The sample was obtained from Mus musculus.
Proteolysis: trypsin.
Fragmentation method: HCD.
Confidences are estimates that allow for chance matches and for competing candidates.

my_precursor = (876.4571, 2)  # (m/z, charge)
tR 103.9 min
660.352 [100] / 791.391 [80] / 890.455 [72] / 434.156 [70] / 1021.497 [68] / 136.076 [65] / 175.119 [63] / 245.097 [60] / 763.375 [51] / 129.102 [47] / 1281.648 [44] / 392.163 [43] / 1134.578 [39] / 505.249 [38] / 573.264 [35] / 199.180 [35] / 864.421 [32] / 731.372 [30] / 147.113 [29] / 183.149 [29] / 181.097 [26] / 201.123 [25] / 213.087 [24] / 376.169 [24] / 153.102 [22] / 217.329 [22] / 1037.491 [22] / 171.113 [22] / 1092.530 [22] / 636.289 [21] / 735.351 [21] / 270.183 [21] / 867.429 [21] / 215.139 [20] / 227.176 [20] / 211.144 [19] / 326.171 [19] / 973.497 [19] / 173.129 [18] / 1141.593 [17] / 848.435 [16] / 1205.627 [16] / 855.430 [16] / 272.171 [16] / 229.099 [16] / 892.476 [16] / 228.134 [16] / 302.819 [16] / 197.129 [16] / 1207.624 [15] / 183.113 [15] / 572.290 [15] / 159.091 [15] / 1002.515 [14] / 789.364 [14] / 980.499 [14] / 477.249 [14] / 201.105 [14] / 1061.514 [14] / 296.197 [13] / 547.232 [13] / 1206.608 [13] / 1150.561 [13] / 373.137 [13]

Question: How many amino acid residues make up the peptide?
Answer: 15 residues in total.

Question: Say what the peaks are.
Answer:
m/z 175.119: y1
m/z 660.352: y6
m/z 791.391: y7
m/z 890.455: y8
m/z 1021.497: y9
m/z 1134.578: y10
m/z 1281.648: y11
m/z 763.375: y13^2
m/z 227.176: b2
m/z 731.372: y13-CH4SO^2
m/z 199.180: a2
m/z 392.163: PM(ox)F internal
m/z 505.249: LPM(ox)F internal
m/z 636.289: PM(ox)FLM internal
m/z 735.351: PM(ox)FLMV internal

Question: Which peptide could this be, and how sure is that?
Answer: LLPM(ox)FLMVMPGMISR (firm, 99%)

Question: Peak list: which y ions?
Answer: y1, y6, y7, y8, y9, y10, y11 and y13.